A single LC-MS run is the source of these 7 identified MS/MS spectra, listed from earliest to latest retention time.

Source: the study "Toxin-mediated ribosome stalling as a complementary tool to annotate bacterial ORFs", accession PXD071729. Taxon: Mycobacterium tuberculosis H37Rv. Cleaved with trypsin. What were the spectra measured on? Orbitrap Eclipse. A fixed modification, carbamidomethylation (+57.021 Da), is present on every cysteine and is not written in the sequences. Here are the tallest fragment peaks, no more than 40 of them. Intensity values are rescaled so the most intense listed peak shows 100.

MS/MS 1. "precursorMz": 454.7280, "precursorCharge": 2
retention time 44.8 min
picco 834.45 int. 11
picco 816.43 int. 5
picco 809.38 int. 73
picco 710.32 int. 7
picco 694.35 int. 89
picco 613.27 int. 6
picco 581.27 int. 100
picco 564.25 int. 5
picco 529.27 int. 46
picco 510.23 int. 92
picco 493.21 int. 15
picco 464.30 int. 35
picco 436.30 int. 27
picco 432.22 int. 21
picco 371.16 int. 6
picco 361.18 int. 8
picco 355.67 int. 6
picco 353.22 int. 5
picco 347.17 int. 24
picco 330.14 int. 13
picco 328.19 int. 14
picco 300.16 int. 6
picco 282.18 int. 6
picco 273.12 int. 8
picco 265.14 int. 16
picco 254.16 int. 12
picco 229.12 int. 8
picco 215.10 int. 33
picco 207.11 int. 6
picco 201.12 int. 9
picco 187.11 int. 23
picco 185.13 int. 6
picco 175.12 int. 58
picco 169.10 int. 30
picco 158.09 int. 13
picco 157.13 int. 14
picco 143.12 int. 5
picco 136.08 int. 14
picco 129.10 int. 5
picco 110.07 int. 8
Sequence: VDLAYGDR
Match confidence: 99%
Mods: none | Theoretical neutral mass: 907.4399 Da | Source protein: Histidine--tRNA ligase (hisS, P9WFV5) | Position in protein: 358-365
What each peak is:
picco 834.45 int. 11 <?>
picco 816.43 int. 5 <?>
picco 809.38 int. 73 <y7>
picco 710.32 int. 7 <?>
picco 694.35 int. 89 <y6>
picco 613.27 int. 6 <?>
picco 581.27 int. 100 <y5>
picco 564.25 int. 5 <y5-NH3>
picco 529.27 int. 46 <?>
picco 510.23 int. 92 <y4>
picco 493.21 int. 15 <y4-NH3>
picco 464.30 int. 35 <?>
picco 436.30 int. 27 <?>
picco 432.22 int. 21 <?>
picco 371.16 int. 6 <?>
picco 361.18 int. 8 <?>
picco 355.67 int. 6 <?>
picco 353.22 int. 5 <?>
picco 347.17 int. 24 <y3>
picco 330.14 int. 13 <y3-NH3>
picco 328.19 int. 14 <b3>
picco 300.16 int. 6 <internal DLA>
picco 282.18 int. 6 <?>
picco 273.12 int. 8 <y2-NH3>
picco 265.14 int. 16 <?>
picco 254.16 int. 12 <?>
picco 229.12 int. 8 <internal DL>
picco 215.10 int. 33 <b2>
picco 207.11 int. 6 <?>
picco 201.12 int. 9 <internal DL-CO>
picco 187.11 int. 23 <a2>
picco 185.13 int. 6 <internal LA>
picco 175.12 int. 58 <y1>
picco 169.10 int. 30 <?>
picco 158.09 int. 13 <y1-NH3>
picco 157.13 int. 14 <internal LA-CO>
picco 143.12 int. 5 <?>
picco 136.08 int. 14 <Y immonium>
picco 129.10 int. 5 <?>
picco 110.07 int. 8 <?>
Apparently also in the isolation window: RPPLPTGDPAADR, 3+, precursor 454.91. Ions: 254.16 is b2 | 361.18 is y3 | 432.22 is y4 | 464.30 is b4 | 529.27 is y5 | 834.45 is b8

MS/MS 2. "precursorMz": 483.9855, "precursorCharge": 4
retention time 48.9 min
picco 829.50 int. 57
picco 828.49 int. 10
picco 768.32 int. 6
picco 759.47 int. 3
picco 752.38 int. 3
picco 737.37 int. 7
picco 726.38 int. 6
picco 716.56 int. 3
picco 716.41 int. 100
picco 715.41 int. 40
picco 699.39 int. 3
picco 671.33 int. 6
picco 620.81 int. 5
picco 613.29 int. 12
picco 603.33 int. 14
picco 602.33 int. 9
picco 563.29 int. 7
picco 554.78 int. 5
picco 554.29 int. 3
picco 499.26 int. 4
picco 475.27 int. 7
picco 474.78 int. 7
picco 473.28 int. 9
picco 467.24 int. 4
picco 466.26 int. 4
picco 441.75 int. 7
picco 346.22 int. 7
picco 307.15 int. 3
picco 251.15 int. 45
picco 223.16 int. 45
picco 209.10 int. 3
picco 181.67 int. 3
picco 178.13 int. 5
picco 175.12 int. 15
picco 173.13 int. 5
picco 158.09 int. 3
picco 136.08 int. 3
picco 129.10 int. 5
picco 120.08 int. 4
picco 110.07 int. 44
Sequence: GGSSGFVTDQDTAELHRR
Match confidence: 90%
Mods: none | Theoretical neutral mass: 1931.9086 Da | Source protein: Esterase Rv0045c (Rv0045c, I6XU97) | Position in protein: 245-262
What each peak is:
picco 829.50 int. 57 <?>
picco 828.49 int. 10 <?>
picco 768.32 int. 6 <?>
picco 759.47 int. 3 <?>
picco 752.38 int. 3 <?>
picco 737.37 int. 7 <?>
picco 726.38 int. 6 <?>
picco 716.56 int. 3 <?>
picco 716.41 int. 100 <?>
picco 715.41 int. 40 <?>
picco 699.39 int. 3 <?>
picco 671.33 int. 6 <y11²⁺>
picco 620.81 int. 5 <y10²⁺>
picco 613.29 int. 12 <?>
picco 603.33 int. 14 <?>
picco 602.33 int. 9 <?>
picco 563.29 int. 7 <y9²⁺>
picco 554.78 int. 5 <y9-NH3²⁺>
picco 554.29 int. 3 <y9-H2O²⁺>
picco 499.26 int. 4 <y8²⁺>
picco 475.27 int. 7 <?>
picco 474.78 int. 7 <?>
picco 473.28 int. 9 <?>
picco 467.24 int. 4 <?>
picco 466.26 int. 4 <?>
picco 441.75 int. 7 <y7²⁺>
picco 346.22 int. 7 <?>
picco 307.15 int. 3 <?>
picco 251.15 int. 45 <?>
picco 223.16 int. 45 <?>
picco 209.10 int. 3 <?>
picco 181.67 int. 3 <?>
picco 178.13 int. 5 <?>
picco 175.12 int. 15 <y1>
picco 173.13 int. 5 <?>
picco 158.09 int. 3 <y1-NH3>
picco 136.08 int. 3 <?>
picco 129.10 int. 5 <?>
picco 120.08 int. 4 <F immonium>
picco 110.07 int. 44 <H immonium>
Apparently also in the isolation window: HLLEANLR, 2+, precursor 483.28. Ions: 251.15 is b2 | 473.28 is y4 | 602.33 is y5 | 715.41 is y6 | 828.49 is y7

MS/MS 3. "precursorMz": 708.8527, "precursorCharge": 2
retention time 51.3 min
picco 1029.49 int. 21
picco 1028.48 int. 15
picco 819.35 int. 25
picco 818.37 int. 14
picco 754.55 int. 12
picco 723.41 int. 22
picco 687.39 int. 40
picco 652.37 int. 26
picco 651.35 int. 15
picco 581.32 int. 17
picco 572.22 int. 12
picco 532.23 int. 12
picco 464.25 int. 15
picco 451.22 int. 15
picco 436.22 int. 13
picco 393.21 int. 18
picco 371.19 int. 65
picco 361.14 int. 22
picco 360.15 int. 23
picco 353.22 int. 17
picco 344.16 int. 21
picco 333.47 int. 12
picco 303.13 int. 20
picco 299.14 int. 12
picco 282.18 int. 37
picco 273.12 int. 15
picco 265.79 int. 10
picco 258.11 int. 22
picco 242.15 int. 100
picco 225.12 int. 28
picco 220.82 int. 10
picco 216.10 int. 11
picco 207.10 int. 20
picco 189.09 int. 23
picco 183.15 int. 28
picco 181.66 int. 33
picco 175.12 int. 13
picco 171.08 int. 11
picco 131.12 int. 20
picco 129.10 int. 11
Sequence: LQEPIAAGSTAGNTS
Match confidence: 90%
Mods: none | Theoretical neutral mass: 1415.6892 Da | Source protein: Acetyltransferase (Rv3916c, O53594) | Position in protein: 230-244
What each peak is:
picco 1029.49 int. 21 <y12-NH3>
picco 1028.48 int. 15 <?>
picco 819.35 int. 25 <y10-NH3>
picco 818.37 int. 14 <y10-H2O>
picco 754.55 int. 12 <?>
picco 723.41 int. 22 <b7>
picco 687.39 int. 40 <?>
picco 652.37 int. 26 <b6>
picco 651.35 int. 15 <?>
picco 581.32 int. 17 <b5>
picco 572.22 int. 12 <?>
picco 532.23 int. 12 <y6-H2O>
picco 464.25 int. 15 <?>
picco 451.22 int. 15 <b4-NH3>
picco 436.22 int. 13 <?>
picco 393.21 int. 18 <?>
picco 371.19 int. 65 <b3>
picco 361.14 int. 22 <y4-NH3>
picco 360.15 int. 23 <y4-H2O>
picco 353.22 int. 17 <internal PIAA>
picco 344.16 int. 21 <internal TAGN>
picco 333.47 int. 12 <?>
picco 303.13 int. 20 <y3-H2O>
picco 299.14 int. 12 <?>
picco 282.18 int. 37 <internal PIA>
picco 273.12 int. 15 <internal GNT>
picco 265.79 int. 10 <?>
picco 258.11 int. 22 <internal QE>
picco 242.15 int. 100 <b2>
picco 225.12 int. 28 <b2-NH3>
picco 220.82 int. 10 <?>
picco 216.10 int. 11 <internal NT>
picco 207.10 int. 20 <y2>
picco 189.09 int. 23 <y2-H2O>
picco 183.15 int. 28 <?>
picco 181.66 int. 33 <?>
picco 175.12 int. 13 <?>
picco 171.08 int. 11 <?>
picco 131.12 int. 20 <?>
picco 129.10 int. 11 <?>

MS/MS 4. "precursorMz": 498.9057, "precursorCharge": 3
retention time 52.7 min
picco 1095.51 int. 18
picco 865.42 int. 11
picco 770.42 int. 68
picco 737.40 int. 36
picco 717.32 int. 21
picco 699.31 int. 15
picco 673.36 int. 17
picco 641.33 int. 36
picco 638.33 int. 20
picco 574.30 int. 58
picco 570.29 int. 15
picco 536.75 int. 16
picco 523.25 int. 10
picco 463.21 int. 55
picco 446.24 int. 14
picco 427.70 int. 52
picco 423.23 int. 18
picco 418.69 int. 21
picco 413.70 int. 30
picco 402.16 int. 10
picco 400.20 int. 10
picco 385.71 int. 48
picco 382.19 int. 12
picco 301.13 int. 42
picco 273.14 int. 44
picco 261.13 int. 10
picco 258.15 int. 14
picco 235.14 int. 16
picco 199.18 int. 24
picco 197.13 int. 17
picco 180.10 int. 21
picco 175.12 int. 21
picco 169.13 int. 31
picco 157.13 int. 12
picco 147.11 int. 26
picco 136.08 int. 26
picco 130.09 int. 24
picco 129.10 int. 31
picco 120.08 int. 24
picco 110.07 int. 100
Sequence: HYVTESHAFFEK
Match confidence: 99%
Mods: none | Theoretical neutral mass: 1493.6939 Da | Source protein: Uncharacterized membrane protein Rv0364 (Rv0364, P9WP09) | Position in protein: 110-121
What each peak is:
picco 1095.51 int. 18 <y9>
picco 865.42 int. 11 <y7>
picco 770.42 int. 68 <?>
picco 737.40 int. 36 <?>
picco 717.32 int. 21 <b6>
picco 699.31 int. 15 <b6-H2O>
picco 673.36 int. 17 <?>
picco 641.33 int. 36 <y5>
picco 638.33 int. 20 <?>
picco 574.30 int. 58 <?>
picco 570.29 int. 15 <y4>
picco 536.75 int. 16 <b9²⁺>
picco 523.25 int. 10 <?>
picco 463.21 int. 55 <b8²⁺>
picco 446.24 int. 14 <?>
picco 427.70 int. 52 <b7²⁺>
picco 423.23 int. 18 <y3>
picco 418.69 int. 21 <b7-H2O²⁺>
picco 413.70 int. 30 <?>
picco 402.16 int. 10 <?>
picco 400.20 int. 10 <b3>
picco 385.71 int. 48 <?>
picco 382.19 int. 12 <b3-H2O>
picco 301.13 int. 42 <b2>
picco 273.14 int. 44 <a2>
picco 261.13 int. 10 <?>
picco 258.15 int. 14 <y2-H2O>
picco 235.14 int. 16 <?>
picco 199.18 int. 24 <?>
picco 197.13 int. 17 <?>
picco 180.10 int. 21 <?>
picco 175.12 int. 21 <?>
picco 169.13 int. 31 <?>
picco 157.13 int. 12 <?>
picco 147.11 int. 26 <y1>
picco 136.08 int. 26 <Y immonium>
picco 130.09 int. 24 <y1-NH3>
picco 129.10 int. 31 <y1-H2O>
picco 120.08 int. 24 <F immonium>
picco 110.07 int. 100 <H immonium>

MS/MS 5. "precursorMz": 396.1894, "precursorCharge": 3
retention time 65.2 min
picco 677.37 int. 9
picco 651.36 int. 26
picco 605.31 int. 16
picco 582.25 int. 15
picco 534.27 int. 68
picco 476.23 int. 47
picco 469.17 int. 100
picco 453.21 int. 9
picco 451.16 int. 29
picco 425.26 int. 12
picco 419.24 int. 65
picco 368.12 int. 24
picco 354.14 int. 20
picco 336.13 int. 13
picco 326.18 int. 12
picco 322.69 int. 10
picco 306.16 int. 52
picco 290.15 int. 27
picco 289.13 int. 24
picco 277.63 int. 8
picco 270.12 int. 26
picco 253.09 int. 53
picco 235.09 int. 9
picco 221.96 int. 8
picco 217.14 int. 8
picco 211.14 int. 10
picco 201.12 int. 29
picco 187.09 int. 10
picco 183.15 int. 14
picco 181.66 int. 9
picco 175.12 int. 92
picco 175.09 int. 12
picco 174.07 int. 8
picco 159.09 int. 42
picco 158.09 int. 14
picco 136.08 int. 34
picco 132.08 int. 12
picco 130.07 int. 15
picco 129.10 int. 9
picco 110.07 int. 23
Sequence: TDHDIADLMR
Match confidence: 99%
Mods: none | Theoretical neutral mass: 1185.5448 Da | Source protein: SteA-like C-terminal domain-containing protein (Rv1697, O33198) | Position in protein: 127-136
What each peak is:
picco 677.37 int. 9 <?>
picco 651.36 int. 26 <?>
picco 605.31 int. 16 <y5>
picco 582.25 int. 15 <b5>
picco 534.27 int. 68 <y4>
picco 476.23 int. 47 <?>
picco 469.17 int. 100 <b4>
picco 453.21 int. 9 <?>
picco 451.16 int. 29 <b4-H2O>
picco 425.26 int. 12 <?>
picco 419.24 int. 65 <y3>
picco 368.12 int. 24 <internal DHD>
picco 354.14 int. 20 <b3>
picco 336.13 int. 13 <b3-H2O>
picco 326.18 int. 12 <?>
picco 322.69 int. 10 <?>
picco 306.16 int. 52 <y2>
picco 290.15 int. 27 <?>
picco 289.13 int. 24 <y2-NH3>
picco 277.63 int. 8 <?>
picco 270.12 int. 26 <?>
picco 253.09 int. 53 <internal DH>
picco 235.09 int. 9 <b4²⁺>
picco 221.96 int. 8 <?>
picco 217.14 int. 8 <?>
picco 211.14 int. 10 <?>
picco 201.12 int. 29 <?>
picco 187.09 int. 10 <?>
picco 183.15 int. 14 <?>
picco 181.66 int. 9 <?>
picco 175.12 int. 92 <y1>
picco 175.09 int. 12 <?>
picco 174.07 int. 8 <?>
picco 159.09 int. 42 <?>
picco 158.09 int. 14 <y1-NH3>
picco 136.08 int. 34 <?>
picco 132.08 int. 12 <?>
picco 130.07 int. 15 <?>
picco 129.10 int. 9 <?>
picco 110.07 int. 23 <H immonium>

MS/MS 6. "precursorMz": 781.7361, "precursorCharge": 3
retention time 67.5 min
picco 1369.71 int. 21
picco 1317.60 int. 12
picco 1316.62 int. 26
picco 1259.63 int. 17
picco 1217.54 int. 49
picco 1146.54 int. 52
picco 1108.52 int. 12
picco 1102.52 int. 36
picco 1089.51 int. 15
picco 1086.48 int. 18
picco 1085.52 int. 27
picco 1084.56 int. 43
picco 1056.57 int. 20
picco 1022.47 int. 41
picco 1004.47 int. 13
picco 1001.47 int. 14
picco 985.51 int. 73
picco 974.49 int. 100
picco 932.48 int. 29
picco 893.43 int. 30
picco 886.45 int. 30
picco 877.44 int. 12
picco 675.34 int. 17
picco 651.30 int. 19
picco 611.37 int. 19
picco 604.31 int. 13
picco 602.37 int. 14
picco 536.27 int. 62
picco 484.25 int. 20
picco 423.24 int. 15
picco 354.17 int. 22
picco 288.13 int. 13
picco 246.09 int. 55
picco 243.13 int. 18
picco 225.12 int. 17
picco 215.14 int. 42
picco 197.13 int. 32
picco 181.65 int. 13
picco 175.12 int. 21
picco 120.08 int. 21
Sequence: RGGVAAVSETGVLGDPTTATAAEGR
Match confidence: 90%
Mods: none | Theoretical neutral mass: 2342.1826 Da | Source protein: Mycofactocin precursor peptide peptidase (mftE, P9WP59) | Position in protein: 201-225
What each peak is:
picco 1369.71 int. 21 <b15>
picco 1317.60 int. 12 <?>
picco 1316.62 int. 26 <?>
picco 1259.63 int. 17 <y13>
picco 1217.54 int. 49 <?>
picco 1146.54 int. 52 <y12>
picco 1108.52 int. 12 <?>
picco 1102.52 int. 36 <?>
picco 1089.51 int. 15 <?>
picco 1086.48 int. 18 <?>
picco 1085.52 int. 27 <?>
picco 1084.56 int. 43 <?>
picco 1056.57 int. 20 <?>
picco 1022.47 int. 41 <?>
picco 1004.47 int. 13 <?>
picco 1001.47 int. 14 <?>
picco 985.51 int. 73 <b11>
picco 974.49 int. 100 <y10>
picco 932.48 int. 29 <?>
picco 893.43 int. 30 <?>
picco 886.45 int. 30 <?>
picco 877.44 int. 12 <y9>
picco 675.34 int. 17 <y7>
picco 651.30 int. 19 <?>
picco 611.37 int. 19 <b7>
picco 604.31 int. 13 <y6>
picco 602.37 int. 14 <?>
picco 536.27 int. 62 <?>
picco 484.25 int. 20 <b11-H2O²⁺>
picco 423.24 int. 15 <?>
picco 354.17 int. 22 <?>
picco 288.13 int. 13 <?>
picco 246.09 int. 55 <?>
picco 243.13 int. 18 <?>
picco 225.12 int. 17 <?>
picco 215.14 int. 42 <?>
picco 197.13 int. 32 <?>
picco 181.65 int. 13 <?>
picco 175.12 int. 21 <y1>
picco 120.08 int. 21 <?>

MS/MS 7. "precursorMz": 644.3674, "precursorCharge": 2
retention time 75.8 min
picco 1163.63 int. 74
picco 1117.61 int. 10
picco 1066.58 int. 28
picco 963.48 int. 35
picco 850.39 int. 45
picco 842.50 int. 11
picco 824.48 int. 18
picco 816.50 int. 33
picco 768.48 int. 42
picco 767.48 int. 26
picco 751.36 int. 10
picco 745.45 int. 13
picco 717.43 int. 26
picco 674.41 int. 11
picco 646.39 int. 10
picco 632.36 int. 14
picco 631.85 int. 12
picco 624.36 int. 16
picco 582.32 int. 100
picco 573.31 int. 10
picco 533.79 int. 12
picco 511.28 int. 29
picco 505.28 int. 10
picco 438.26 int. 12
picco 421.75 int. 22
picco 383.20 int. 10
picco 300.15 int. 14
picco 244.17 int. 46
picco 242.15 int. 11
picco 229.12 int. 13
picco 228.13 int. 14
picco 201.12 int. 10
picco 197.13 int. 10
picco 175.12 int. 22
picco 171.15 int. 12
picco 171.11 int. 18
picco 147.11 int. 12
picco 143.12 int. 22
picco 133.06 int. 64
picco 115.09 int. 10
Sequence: VADSVVAATVSLR
Match confidence: 90%
Mods: none | Theoretical neutral mass: 1286.7194 Da | Source protein: Probable conserved lipoprotein LppR (lppR, P71740) | Position in protein: 176-188
What each peak is:
picco 1163.63 int. 74 <?>
picco 1117.61 int. 10 <?>
picco 1066.58 int. 28 <?>
picco 963.48 int. 35 <?>
picco 850.39 int. 45 <?>
picco 842.50 int. 11 <?>
picco 824.48 int. 18 <?>
picco 816.50 int. 33 <y8>
picco 768.48 int. 42 <?>
picco 767.48 int. 26 <?>
picco 751.36 int. 10 <?>
picco 745.45 int. 13 <?>
picco 717.43 int. 26 <y7>
picco 674.41 int. 11 <?>
picco 646.39 int. 10 <y6>
picco 632.36 int. 14 <?>
picco 631.85 int. 12 <?>
picco 624.36 int. 16 <?>
picco 582.32 int. 100 <?>
picco 573.31 int. 10 <?>
picco 533.79 int. 12 <?>
picco 511.28 int. 29 <?>
picco 505.28 int. 10 <?>
picco 438.26 int. 12 <?>
picco 421.75 int. 22 <?>
picco 383.20 int. 10 <?>
picco 300.15 int. 14 <?>
picco 244.17 int. 46 <?>
picco 242.15 int. 11 <?>
picco 229.12 int. 13 <?>
picco 228.13 int. 14 <?>
picco 201.12 int. 10 <?>
picco 197.13 int. 10 <?>
picco 175.12 int. 22 <y1>
picco 171.15 int. 12 <?>
picco 171.11 int. 18 <b2>
picco 147.11 int. 12 <?>
picco 143.12 int. 22 <a2>
picco 133.06 int. 64 <?>
picco 115.09 int. 10 <?>